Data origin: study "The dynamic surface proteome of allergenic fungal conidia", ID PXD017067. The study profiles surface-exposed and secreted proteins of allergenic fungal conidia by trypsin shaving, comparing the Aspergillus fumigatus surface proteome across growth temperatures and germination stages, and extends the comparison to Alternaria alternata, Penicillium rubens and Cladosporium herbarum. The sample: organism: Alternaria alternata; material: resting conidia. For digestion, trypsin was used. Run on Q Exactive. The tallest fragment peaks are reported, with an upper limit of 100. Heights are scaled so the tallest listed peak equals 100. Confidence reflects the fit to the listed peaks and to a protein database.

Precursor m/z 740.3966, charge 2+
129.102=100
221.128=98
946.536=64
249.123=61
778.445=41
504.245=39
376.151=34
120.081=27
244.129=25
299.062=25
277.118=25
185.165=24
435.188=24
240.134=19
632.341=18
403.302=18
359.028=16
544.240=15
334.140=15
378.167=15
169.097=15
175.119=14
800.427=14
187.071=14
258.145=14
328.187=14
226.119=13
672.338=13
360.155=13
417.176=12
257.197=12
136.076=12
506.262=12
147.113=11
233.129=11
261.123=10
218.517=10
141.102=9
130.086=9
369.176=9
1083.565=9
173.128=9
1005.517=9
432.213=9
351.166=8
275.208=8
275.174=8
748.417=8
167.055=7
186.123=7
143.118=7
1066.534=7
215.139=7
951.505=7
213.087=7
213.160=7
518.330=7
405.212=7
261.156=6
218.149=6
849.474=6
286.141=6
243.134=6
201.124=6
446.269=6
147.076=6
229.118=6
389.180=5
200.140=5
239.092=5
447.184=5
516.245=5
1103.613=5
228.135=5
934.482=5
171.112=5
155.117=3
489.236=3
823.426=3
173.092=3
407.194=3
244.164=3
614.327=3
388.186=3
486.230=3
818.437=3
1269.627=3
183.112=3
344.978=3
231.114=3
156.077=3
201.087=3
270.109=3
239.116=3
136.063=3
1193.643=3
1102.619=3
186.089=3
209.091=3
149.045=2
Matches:
- TFEGVPAPYDKKK: 99%
Modified residues: none; Formula: C69H106N16O20; Theoretical neutral mass: 1478.7769 Da; Share of listed intensity explained: 55%; Backbone bonds with an ion: 9 of 12; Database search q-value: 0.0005; Protein: 60S ribosomal protein (AA0117_g7204, A0A177DWA3); Stretches of unproven order: T1-F2, P6-A7, P8-Y9
Marked peaks: y1 = 147.113 | y2 = 275.208 | y3 = 403.302 | y4 = 518.330 | y6 = 778.445 | y8 = 946.536 | y10 = 1102.619 | b2 = 249.123 | b3 = 378.167 | b4 = 435.188 | y1-H2O = 129.102 | y1-NH3 = 130.086 | y2-H2O = 257.197 | b2-H2O = 231.114 | b3-H2O = 360.155 | b4-H2O = 417.176 | b5-H2O = 516.245 | a2 = 221.128 | a4 = 407.194 | internal-EGV = 286.141 | internal-FEG = 334.140 | internal-PYD = 376.151 | internal-APYD = 447.184 | internal-PYDK = 504.245 | internal-PAPYD = 544.240 | internal-PYDKK = 632.341 | internal-PAPYDK = 672.338 | imm(F) = 120.081 | imm(Y) = 136.076